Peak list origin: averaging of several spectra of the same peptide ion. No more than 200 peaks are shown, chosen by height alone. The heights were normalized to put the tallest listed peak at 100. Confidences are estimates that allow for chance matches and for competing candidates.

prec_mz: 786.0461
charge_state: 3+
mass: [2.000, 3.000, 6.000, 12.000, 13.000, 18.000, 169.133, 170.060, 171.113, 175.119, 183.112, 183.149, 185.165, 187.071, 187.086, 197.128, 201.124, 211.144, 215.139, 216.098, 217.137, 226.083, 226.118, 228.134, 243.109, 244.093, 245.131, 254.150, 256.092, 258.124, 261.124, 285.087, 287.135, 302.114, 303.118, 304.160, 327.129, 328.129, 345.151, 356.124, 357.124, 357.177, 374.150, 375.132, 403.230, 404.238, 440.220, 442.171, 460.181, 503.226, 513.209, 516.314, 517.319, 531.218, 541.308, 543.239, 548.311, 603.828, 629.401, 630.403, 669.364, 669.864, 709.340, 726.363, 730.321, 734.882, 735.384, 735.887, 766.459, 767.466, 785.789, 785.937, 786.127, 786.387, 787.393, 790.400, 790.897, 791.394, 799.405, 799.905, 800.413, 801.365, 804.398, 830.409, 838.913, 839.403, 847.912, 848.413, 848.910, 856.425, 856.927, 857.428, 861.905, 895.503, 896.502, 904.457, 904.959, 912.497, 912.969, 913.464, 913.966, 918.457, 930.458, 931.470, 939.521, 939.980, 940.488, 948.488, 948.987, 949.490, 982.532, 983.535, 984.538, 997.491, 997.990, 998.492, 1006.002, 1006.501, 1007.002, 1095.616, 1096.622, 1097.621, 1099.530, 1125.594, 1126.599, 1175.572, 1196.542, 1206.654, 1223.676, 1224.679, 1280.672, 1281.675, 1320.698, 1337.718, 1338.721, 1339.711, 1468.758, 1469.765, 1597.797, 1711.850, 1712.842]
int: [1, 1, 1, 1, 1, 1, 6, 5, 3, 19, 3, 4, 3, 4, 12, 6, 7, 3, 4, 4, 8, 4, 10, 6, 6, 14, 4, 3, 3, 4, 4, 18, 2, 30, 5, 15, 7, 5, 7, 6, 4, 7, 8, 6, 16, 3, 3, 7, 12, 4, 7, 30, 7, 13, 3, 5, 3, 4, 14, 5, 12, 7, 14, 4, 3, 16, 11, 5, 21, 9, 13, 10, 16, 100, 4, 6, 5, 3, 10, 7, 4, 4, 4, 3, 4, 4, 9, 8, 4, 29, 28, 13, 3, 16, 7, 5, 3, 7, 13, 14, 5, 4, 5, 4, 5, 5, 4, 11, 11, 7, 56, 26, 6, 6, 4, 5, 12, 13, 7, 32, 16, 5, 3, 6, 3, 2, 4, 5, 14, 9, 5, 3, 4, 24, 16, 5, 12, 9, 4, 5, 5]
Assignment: SAWDAIN[+0.9840]EMNQLSEHILVER
Confidence in the match: 99%
Runners-up: none in contention
PTMs: deamidation on N7
Cleavages seen: 16 of 19
From protein: DNA-binding transcriptional dual regulator ModE (modE, P0A9G8)
Location: 47-66
Species: Escherichia coli
Assignments: {"982.532": "y8", "1095.616": "y9", "516.314": "y4", "302.114": "int WD", "983.535": "y8 isotope", "1337.718": "y11", "766.459": "y6", "175.119": "y1", "1096.622": "y9 isotope", "403.230": "y3", "734.882": "y12++", "895.503": "y7", "1338.721": "y11 isotope", "304.160": "y2", "629.401": "y5", "1223.676": "y10", "531.218": "b5", "1468.758": "y12", "669.364": "y11++", "460.181": "b4", "735.384": "y12++ isotope", "799.405": "y13++", "1224.679": "y10 isotope", "767.466": "y6 isotope", "847.912": "y14-H2O++", "1469.765": "y12 isotope", "848.413": "y14-H2O++ isotope", "374.150": "int MNQ", "896.502": "y7 isotope", "201.124": "int LS", "517.319": "y4 isotope", "442.171": "b4-H2O", "669.864": "y11++ isotope", "799.905": "y13++ isotope", "513.209": "b5-H2O", "375.132": "int EMN", "790.400": "y13-H2O++", "243.109": "int NQ", "997.491": "y17-H2O++", "984.538": "y8 2nd isotope", "1339.711": "y11 2nd isotope", "904.457": "y15-H2O++", "790.897": "y13-H2O++ isotope", "630.403": "y5 isotope", "735.887": "y12++ 2nd isotope", "939.980": "y16-H2O++", "1097.621": "y9 2nd isotope", "303.118": "int WD isotope", "998.492": "y17-H2O++ 2nd isotope", "1206.654": "y10-NH3", "1320.698": "y11-NH3", "800.413": "y13++ 2nd isotope", "1597.797": "y13", "187.071": "int DA", "258.124": "int AW", "940.488": "y16-H2O++ isotope", "997.990": "y17-H2O++ isotope", "603.828": "y10-NH3++", "503.226": "a5", "726.363": "y12-NH3++", "357.124": "int EMN-H2O", "848.910": "y14-H2O++ 2nd isotope", "548.311": "y9++", "1099.530": "y18++", "904.959": "y15-H2O++ isotope", "791.394": "y13-H2O++ 2nd isotope", "404.238": "y3 isotope", "183.112": "int LS-H2O", "287.135": "y2-NH3"}

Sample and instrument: Organism(s): Escherichia coli. Ions fragmented via HCD.